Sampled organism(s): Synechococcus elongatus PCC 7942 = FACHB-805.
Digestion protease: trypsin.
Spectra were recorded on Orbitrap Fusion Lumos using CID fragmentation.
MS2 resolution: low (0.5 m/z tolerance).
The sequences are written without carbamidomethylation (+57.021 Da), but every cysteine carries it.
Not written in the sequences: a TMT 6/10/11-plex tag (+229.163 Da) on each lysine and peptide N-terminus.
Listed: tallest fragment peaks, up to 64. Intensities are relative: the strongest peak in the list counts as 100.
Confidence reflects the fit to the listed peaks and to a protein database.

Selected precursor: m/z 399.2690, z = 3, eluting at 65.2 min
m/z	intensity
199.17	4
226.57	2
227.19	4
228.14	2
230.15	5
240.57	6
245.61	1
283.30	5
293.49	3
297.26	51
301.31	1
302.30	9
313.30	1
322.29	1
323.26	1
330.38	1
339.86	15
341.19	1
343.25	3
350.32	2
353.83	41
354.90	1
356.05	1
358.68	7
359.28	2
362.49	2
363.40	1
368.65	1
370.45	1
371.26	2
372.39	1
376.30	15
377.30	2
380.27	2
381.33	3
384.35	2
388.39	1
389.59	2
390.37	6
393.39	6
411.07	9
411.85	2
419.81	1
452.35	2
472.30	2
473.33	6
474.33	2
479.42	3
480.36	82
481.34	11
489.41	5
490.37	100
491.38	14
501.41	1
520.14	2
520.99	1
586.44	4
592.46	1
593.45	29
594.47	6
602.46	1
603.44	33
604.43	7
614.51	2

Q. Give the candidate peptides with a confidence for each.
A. HLGGLLK
Probability: 85%

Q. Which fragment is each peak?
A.
m/z 376.30: y1
m/z 489.41: y2
m/z 480.36: b2
m/z 411.07: b6++
m/z 377.30: y1 13C
m/z 481.34: b2 13C

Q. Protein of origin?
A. 2,3-bisphosphoglycerate-independent phosphoglycerate mutase (gpmI, Q31R18), residues 131 to 137.